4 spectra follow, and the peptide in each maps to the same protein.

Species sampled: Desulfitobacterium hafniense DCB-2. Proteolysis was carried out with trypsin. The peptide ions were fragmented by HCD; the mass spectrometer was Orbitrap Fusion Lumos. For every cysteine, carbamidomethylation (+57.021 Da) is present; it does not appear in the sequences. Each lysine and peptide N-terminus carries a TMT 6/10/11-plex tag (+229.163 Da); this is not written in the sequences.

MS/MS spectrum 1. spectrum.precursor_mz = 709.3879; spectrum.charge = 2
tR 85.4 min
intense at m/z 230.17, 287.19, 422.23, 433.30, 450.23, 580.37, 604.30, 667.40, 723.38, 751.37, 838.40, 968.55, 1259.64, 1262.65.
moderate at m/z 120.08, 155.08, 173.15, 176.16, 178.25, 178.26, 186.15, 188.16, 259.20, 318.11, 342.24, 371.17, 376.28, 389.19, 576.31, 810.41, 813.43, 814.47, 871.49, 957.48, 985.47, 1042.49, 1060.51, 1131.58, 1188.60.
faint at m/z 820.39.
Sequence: GM(diox)PGFSFGK
Match probability: 0.90
Identified fragments:
376.28,y1 +K
433.30,y2 +G
580.37,y3 +F
667.40,y4 +S
814.47,y5 +F
871.49,y6 +G
968.55,y7 +P
1131.58,y8 +M(diox)
287.19,b1 +G
450.23,b2 +M(diox)
604.30,b4 +PG
751.37,b5 +F
838.40,b6 +S
985.47,b7 +F
1042.49,b8 +G
820.39,b6-H2O
259.20,a1
422.23,a2
576.31,a4
723.38,a5
810.41,a6
957.48,a7
155.08,int PG
318.11,int M(diox)PG
389.19,int PGFS
120.08,Imm-F
230.17,cleaved tag

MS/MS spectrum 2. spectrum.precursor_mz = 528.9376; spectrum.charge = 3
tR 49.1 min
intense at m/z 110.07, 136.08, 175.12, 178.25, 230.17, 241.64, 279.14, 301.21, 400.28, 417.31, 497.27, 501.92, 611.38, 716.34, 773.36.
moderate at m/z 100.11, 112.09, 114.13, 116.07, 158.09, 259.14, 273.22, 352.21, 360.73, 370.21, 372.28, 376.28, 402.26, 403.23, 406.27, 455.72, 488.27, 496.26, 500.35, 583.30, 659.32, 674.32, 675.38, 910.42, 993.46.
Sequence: AVQM(ox)HGGYGYTR
Match probability: 0.99
Identified fragments:
175.12,y1 +R
496.26,y4 +GYT
659.32,y5 +Y
716.34,y6 +G
773.36,y7 +G
910.42,y8 +H
455.72,y8++
301.21,b1 +A
400.28,b2 +V
675.38,b4 +QM(ox)
158.09,y1-NH3
259.14,y2-NH3
993.46,y9-CH4SO
611.38,b4-CH4SO
273.22,a1
372.28,a2
500.35,a3
110.07,Imm-H
112.09,Imm-R-NH3
136.08,Imm-Y
230.17,cleaved tag

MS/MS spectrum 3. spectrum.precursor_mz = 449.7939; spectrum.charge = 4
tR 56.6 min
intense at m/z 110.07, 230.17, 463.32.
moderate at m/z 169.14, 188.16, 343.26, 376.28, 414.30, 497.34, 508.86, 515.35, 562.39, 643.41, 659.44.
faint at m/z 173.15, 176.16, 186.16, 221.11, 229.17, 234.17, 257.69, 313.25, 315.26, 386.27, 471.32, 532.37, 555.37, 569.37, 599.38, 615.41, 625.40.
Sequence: LATQHKPVSK
Match probability: 0.99
Identified fragments:
376.28,y1 +K
463.32,y2 +S
562.39,y3 +V
659.44,y4 +P
508.86,y5++ +K
343.26,b1 +L
414.30,b2 +A
515.35,b3 +T
643.41,b4 +Q
569.37,b6++ +HK
497.34,b3-H2O
625.40,b4-H2O
315.26,a1
615.41,a4
110.07,Imm-H
230.17,cleaved tag

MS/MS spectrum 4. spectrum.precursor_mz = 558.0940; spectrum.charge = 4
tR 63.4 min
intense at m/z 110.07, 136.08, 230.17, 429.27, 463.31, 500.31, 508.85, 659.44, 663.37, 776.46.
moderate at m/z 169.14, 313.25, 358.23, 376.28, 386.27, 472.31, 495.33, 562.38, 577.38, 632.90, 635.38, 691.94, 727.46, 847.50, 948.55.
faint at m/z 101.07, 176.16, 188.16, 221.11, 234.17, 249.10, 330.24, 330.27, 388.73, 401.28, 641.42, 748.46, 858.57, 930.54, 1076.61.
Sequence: QAAYLATQHKPVSK
Match probability: 0.99
Identified fragments:
376.28,y1 +K
463.31,y2 +S
562.38,y3 +V
659.44,y4 +P
508.85,y5++ +K
577.38,y6++ +H
641.42,y7++ +Q
691.94,y8++ +T
727.46,y9++ +A
358.23,b1 +Q
429.27,b2 +A
500.31,b3 +A
663.37,b4 +Y
776.46,b5 +L
847.50,b6 +A
948.55,b7 +T
1076.61,b8 +Q
632.90,y7-NH3++
930.54,b7-H2O
330.24,a1
401.28,a2
472.31,a3
635.38,a4
748.46,a5
495.33,int HK
101.07,Imm-Q
110.07,Imm-H
136.08,Imm-Y
230.17,cleaved tag

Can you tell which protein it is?
Acyl-CoA dehydrogenase domain protein (Dhaf_2863, B8FXG7).

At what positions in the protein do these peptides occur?
GMPGFSFGK (189-197), QAAYLATQHKPVSK (301-314), LATQHKPVSK (305-314), AVQMHGGYGYTR (334-345).

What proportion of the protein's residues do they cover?
35 of the 380 residues, or 9%.